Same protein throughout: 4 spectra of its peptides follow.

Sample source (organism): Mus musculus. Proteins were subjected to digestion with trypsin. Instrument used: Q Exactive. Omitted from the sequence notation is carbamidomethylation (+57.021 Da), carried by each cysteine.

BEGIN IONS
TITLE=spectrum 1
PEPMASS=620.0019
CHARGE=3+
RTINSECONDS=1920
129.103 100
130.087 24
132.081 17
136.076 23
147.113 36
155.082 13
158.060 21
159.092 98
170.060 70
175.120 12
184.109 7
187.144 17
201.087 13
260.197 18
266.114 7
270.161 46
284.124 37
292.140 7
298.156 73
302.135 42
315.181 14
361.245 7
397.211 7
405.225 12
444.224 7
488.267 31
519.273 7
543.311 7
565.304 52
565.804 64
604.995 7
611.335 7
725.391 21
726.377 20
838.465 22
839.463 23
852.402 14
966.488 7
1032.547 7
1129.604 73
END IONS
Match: WKEATIPGHLNSYTIK, 0.99
Explained peaks:
y1-H2O: 129.10
y1-NH3: 130.09
immonium Y: 136.08
y1: 147.11
PG internal: 155.08
immonium W: 159.09
EA internal: 201.09
y2: 260.20
EAT-H2O internal: 284.12
PGH internal: 292.14
b2-NH3: 298.16
EAT internal: 302.14
b2: 315.18
y3: 361.25
IPGH internal: 405.23
b3: 444.22
y8^2+: 488.27
y10^2+: 565.30
y10^2+ isotope: 565.80
y5: 611.34
y7: 838.47
y9: 1032.55
y10: 1129.60

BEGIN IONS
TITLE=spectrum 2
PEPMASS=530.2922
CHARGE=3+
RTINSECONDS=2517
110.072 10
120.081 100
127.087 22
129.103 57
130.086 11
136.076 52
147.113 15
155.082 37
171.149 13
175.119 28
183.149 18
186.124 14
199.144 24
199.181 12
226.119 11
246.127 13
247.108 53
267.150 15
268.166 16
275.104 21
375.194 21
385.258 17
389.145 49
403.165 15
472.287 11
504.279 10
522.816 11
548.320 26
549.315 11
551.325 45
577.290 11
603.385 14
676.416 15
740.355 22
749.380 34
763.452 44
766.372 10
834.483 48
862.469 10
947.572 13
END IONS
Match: [Gln->pyro-Glu]-QYNVGPLASKYPLR, 0.99
Explained peaks:
GP-CO internal: 127.09
immonium Y: 136.08
GP internal: 155.08
y1: 175.12
a2: 247.11
GPL internal: 268.17
b2: 275.10
y3: 385.26
b3: 389.15
y9^2+: 522.82
y4: 548.32
y10^2+: 551.33
y5: 676.42
y6: 763.45
y7: 834.48
y8: 947.57

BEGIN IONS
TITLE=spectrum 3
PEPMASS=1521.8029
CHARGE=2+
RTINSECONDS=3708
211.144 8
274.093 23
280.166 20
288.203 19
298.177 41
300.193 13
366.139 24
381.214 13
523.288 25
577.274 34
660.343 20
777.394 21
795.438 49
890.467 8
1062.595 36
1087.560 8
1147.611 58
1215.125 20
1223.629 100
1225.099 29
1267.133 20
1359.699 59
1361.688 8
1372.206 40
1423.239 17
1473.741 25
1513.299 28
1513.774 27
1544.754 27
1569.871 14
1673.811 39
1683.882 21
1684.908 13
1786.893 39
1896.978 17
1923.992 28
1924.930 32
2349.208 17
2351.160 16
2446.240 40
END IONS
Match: VVTPLSPPTNLHLEANPDTGVLTVSWER, 0.99
Explained peaks:
PL internal: 211.14
VTP-H2O internal: 280.17
VTP internal: 298.18
b3: 300.19
PPTNL internal: 523.29
y4: 577.27
PPTNLH internal: 660.34
y6: 777.39
y7: 890.47
y10: 1147.61
y22-NH3^2+: 1215.13
y22^2+: 1223.63
y23^2+: 1267.13
y12: 1359.70
b26-NH3^2+: 1361.69
y25^2+: 1372.21
y13: 1473.74
precursor-NH3^2+: 1513.30
y14: 1544.75
b15: 1569.87
y15: 1673.81
b16: 1683.88
y16: 1786.89
y17: 1923.99
y21: 2349.21
y22: 2446.24

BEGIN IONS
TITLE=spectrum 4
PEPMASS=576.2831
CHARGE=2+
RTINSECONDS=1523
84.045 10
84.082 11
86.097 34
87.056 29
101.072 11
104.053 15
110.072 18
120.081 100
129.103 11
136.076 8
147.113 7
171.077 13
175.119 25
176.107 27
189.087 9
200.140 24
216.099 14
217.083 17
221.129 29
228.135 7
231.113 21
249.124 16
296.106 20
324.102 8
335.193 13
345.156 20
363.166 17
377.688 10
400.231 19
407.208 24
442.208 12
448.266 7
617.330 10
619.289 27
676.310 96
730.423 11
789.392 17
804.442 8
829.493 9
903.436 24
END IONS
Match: FTNIGPDTMR, 0.99
Explained peaks:
immonium L/I: 86.10
immonium N: 87.06
immonium M: 104.05
immonium F: 120.08
y1: 175.12
DT-CO internal: 189.09
NI-CO internal: 200.14
TN internal: 216.10
DT internal: 217.08
a2: 221.13
NI internal: 228.14
b2-H2O: 231.11
b2: 249.12
b3-H2O: 345.16
b3: 363.17
y3: 407.21
y5: 619.29
y6: 676.31
y7: 789.39
y8: 903.44

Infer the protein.
Fibronectin (Fn1, P11276).